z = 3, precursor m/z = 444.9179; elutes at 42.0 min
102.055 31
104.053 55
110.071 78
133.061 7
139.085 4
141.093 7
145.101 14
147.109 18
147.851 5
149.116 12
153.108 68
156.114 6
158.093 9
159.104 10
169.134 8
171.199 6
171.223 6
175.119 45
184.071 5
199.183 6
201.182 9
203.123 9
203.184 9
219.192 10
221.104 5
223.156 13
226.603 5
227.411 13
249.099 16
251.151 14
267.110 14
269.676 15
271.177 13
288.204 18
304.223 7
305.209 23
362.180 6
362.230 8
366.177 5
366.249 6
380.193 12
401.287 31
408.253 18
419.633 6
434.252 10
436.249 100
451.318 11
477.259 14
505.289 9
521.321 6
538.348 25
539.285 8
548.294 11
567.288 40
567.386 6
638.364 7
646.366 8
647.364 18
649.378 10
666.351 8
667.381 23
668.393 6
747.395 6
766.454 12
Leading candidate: (itraq8)-MMVEHLLR
Posterior probability: 99%
PTMs: an iTRAQ 8-plex tag on the N-terminus
Monoisotopic mass: 1331.7361 Da
Error: -3.1 ppm
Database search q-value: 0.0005
From protein: E3 ubiquitin-protein transferase MAEA (MAEA, A0A452G522)
Order not shown by the fragments: none
Annotated peaks: 102.055 is Imm-E, 104.053 is Imm-M, 110.071 is Imm-H, 158.093 is y1-NH3, 175.119 is y1, 223.156 is int(HL-CO), 249.099 is int(EH-H2O), 251.151 is int(HL), 267.110 is int(EH), 269.676 is y4++, 271.177 is y2-NH3, 288.204 is y2, 362.180 is int(EHL-H2O), 366.177 is int(VEH), 380.193 is int(EHL), 401.287 is y3, 408.253 is a1, 436.249 is b1, 521.321 is y4-NH3, 538.348 is y4, 567.288 is b2, 638.364 is a3, 649.378 is y5-H2O, 666.351 is b3, 667.381 is y5, 766.454 is y6

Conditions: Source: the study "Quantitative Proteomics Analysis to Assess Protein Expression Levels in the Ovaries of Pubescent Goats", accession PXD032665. The sample is from Capra hircus. Sample conditions: strain: Anhui white goat; material: ovary; itraq mix: prepubertal and pubertal ovaries. Peptides were generated by digestion with trypsin. Instrument used: Q Exactive HF.